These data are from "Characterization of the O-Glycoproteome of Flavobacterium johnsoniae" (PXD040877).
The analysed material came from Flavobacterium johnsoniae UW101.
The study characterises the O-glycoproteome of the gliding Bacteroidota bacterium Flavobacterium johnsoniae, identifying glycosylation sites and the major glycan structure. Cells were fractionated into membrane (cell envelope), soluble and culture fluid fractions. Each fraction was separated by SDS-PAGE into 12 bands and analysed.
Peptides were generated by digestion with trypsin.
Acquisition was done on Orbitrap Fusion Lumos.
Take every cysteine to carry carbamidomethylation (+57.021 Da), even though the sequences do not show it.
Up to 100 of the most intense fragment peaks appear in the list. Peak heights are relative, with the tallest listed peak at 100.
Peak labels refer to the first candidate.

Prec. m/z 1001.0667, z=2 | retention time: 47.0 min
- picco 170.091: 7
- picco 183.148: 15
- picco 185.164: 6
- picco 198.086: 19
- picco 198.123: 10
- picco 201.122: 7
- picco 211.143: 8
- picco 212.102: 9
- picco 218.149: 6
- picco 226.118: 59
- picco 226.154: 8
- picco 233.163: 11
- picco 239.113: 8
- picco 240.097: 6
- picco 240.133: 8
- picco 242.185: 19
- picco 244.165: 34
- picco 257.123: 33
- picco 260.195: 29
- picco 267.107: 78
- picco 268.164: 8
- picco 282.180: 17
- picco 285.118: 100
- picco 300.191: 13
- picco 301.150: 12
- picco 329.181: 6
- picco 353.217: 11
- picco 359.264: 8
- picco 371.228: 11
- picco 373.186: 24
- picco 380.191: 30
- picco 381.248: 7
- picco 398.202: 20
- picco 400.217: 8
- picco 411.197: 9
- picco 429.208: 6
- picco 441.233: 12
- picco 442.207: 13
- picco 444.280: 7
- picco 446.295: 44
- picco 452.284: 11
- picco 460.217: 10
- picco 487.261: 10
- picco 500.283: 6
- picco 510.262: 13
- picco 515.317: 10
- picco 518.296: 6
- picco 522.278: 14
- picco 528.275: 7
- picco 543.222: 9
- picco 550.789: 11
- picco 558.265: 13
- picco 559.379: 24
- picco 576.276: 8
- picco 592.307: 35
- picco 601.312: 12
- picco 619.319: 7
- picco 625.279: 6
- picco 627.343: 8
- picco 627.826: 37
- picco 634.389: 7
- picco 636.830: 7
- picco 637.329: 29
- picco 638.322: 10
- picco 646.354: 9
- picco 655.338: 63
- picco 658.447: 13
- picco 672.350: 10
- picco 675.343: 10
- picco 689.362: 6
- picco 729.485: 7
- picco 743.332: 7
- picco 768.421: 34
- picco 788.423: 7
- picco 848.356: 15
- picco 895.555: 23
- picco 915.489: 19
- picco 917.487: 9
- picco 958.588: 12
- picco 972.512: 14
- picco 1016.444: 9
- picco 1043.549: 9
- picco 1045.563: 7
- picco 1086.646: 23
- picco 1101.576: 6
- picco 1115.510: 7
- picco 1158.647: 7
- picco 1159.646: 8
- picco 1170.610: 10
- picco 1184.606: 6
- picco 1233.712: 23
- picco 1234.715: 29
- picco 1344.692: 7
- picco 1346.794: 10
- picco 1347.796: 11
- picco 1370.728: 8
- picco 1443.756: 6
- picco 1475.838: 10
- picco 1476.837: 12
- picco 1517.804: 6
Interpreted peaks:
y2 +IK: 260.195
y3 +V: 359.264
y4 +S: 446.295
y5 +I: 559.379
y6 +V: 658.447
y7 +A: 729.485
y10 +GTA: 958.588
y11++ +A: 515.317
y12 +G: 1086.646
y13 +F: 1233.712
y14 +I: 1346.794
y15 +E: 1475.838
b2 +(+26)-NG: 198.086
b3 +S: 285.118
b4 +L: 398.202
b6 +KE: 655.338
b7 +I: 768.421
b8 +F: 915.489
b9 +G: 972.512
b10 +A: 1043.549
b10++: 522.278
b11++ +G: 550.789
b12++ +T: 601.312
b13++ +A: 636.830
b14++ +A: 672.350
y2-H2O: 242.185
b3-H2O: 267.107
b4-H2O: 380.191
b6-H2O: 637.329
b12-H2O++: 592.307
b13-H2O++: 627.826
a2: 170.091
a3: 257.123
a6: 627.343
int SL: 201.122
int VIS-H2O: 282.180
int VIS: 300.191
int AGTA: 301.150
int LKE-H2O: 353.217
int LKE: 371.228
int KEIF: 518.296
y13 iso1: 1234.715
y14 iso1: 1347.796
y15 iso1: 1476.837
Best hit: (+26)-NGSLKEIFGAGTAAVISVIK
Conf.: 85%
Also possible: anything else (prob. 15%)
PTMs: an acetaldehyde adduct on the N-terminus
Monoisotopic mass: 2000.1306 Da
Intensity explained: 62%
Bonds covered: 17 of 19
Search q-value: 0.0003
Protein: Branched-chain-amino-acid aminotransferase (Fjoh_4770, A5FAK5)
Measured neutral mass: 2000.119 Da
Order taken from the database: N1-G2, I19-K20